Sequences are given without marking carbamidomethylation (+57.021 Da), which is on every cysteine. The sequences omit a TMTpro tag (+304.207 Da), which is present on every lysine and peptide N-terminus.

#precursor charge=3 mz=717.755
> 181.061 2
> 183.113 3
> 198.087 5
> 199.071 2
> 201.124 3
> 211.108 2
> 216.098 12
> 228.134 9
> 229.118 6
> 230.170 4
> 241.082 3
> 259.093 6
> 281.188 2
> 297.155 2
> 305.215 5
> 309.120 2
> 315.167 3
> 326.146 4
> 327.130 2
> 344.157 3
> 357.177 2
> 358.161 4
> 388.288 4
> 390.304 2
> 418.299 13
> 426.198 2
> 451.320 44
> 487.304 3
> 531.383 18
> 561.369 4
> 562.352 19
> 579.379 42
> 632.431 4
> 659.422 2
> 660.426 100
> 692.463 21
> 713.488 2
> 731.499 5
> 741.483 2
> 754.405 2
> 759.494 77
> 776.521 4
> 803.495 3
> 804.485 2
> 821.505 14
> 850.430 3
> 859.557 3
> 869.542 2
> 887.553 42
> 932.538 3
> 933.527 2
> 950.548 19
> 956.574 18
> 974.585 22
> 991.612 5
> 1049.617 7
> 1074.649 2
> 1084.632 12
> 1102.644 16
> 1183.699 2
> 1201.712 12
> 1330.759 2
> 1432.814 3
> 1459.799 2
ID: LLEVQSQVEELQK, probability 99%
Modifications: only the fixed ones
Formula: C83[13C]14H165N19[15N]4O30
Calculated mass: 2150.2444 Da
Explained intensity: 93%
Backbone bonds with an ion: 12 of 12
Measured neutral mass: 2150.243 Da
Fragment ions:
- 451.320: y1
- 579.379: y2
- 692.463: y3
- 821.505: y4
- 950.548: y5
- 1049.617: y6
- 418.299: b1
- 531.383: b2
- 660.426: b3
- 759.494: b4
- 887.553: b5
- 974.585: b6
- 1102.644: b7
- 1201.712: b8
- 1330.759: b9
- 1459.799: b10
- 561.369: y2-H2O
- 562.352: y2-NH3
- 803.495: y4-H2O
- 804.485: y4-NH3
- 932.538: y5-H2O
- 933.527: y5-NH3
- 741.483: b4-H2O
- 869.542: b5-H2O
- 956.574: b6-H2O
- 1084.632: b7-H2O
- 1183.699: b8-H2O
- 390.304: a1
- 632.431: a3
- 731.499: a4
- 859.557: a5
- 1074.649: a7
- 198.087: int QS-H2O
- 201.124: int EV-CO
- 211.108: int EV-H2O
- 216.098: int QS
- 228.134: int VQ
- 229.118: int EV
- 241.082: int EE-H2O
- 259.093: int EE
- 297.155: int VQS-H2O
- 315.167: int VQS
- 326.146: int QSQ-H2O
- 344.157: int QSQ
- 357.177: int EVQ
- 358.161: int VEE
- 305.215: whole tag

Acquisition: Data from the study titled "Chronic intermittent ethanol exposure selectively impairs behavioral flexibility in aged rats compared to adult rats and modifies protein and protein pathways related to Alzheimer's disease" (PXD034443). This one is from Rattus norvegicus. Recorded for this sample: material: hippocampus; time: young adult (8 weeks old at start); tmt mix: ethanol gavage and water gavage rats; fraction: 2. Proteolysis was carried out with trypsin. Instrument used: Q Exactive HF.